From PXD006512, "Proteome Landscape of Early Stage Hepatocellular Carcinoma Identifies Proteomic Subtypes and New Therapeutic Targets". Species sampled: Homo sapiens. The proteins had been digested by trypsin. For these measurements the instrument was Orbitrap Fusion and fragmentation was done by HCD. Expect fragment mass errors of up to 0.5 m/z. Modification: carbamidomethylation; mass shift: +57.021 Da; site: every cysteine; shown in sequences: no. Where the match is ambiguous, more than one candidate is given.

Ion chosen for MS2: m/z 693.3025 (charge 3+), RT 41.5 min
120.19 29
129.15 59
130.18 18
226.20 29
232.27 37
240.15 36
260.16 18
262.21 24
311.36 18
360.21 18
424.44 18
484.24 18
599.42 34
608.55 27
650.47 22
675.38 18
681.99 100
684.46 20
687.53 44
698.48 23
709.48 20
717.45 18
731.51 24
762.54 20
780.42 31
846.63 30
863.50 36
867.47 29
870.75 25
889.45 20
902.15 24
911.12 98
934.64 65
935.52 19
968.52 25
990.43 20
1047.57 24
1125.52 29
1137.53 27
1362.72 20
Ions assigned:
262.21,y2
889.45,y8
990.43,y9
1137.53,y10
1362.72,y12
681.99,y12^2
846.63,y15^2
911.12,y16^2
650.47,y17^3
129.15,y1-H2O
902.15,y16-H2O^2
240.15,b2-H2O
484.24,b4-H2O
599.42,b5-H2O
698.48,b6-H2O
731.51,y13^2 or y6
687.53,p-H2O^3
120.19,F immonium
Candidates, best first:
#1 EKEDDVPQFTSAGENFDK with a sodium ion in place of a proton (+21.982 Da); the site is not settled [tentative]